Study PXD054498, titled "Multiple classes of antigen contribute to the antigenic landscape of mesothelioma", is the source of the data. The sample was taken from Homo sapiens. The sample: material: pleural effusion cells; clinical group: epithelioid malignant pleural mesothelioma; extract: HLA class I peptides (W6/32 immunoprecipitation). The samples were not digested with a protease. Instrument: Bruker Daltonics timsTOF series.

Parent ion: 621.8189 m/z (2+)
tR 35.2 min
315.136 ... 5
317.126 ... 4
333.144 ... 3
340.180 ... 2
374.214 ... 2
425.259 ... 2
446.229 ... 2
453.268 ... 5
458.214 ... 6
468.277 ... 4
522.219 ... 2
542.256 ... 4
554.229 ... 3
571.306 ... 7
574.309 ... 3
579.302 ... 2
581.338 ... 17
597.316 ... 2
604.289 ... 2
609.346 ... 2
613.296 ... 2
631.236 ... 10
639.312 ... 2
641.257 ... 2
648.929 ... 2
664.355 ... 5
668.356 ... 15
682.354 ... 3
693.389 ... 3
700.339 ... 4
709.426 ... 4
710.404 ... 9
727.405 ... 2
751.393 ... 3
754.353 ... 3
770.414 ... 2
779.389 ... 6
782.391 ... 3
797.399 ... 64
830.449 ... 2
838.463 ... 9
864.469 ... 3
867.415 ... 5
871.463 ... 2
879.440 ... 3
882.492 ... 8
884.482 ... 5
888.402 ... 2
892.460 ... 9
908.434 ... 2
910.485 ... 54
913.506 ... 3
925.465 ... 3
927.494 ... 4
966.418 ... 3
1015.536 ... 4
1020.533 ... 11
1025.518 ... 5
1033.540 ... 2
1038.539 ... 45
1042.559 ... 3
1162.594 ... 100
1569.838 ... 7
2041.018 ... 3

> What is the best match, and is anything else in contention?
{"AEEKPIEIQW": "very strong"}

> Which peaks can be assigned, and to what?
333.144 -> y2 | 340.180 -> int PIE | 446.229 -> y3 | 453.268 -> int PIEI | 458.214 -> b4 | 468.277 -> int EKPI | 613.296 -> prec-17^2 | 668.356 -> b6 | 779.389 -> b7-18 | 797.399 -> b7 | 882.492 -> a8 | 892.460 -> b8-18 | 910.485 -> b8 | 913.506 -> y7 | 1020.533 -> b9-18 | 1025.518 -> y8-17 | 1038.539 -> b9 | 1042.559 -> y8

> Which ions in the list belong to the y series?
y2, y3, y7 and y8.

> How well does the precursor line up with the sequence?
Error in ppm: -4.8 (calculated m/z 621.8219).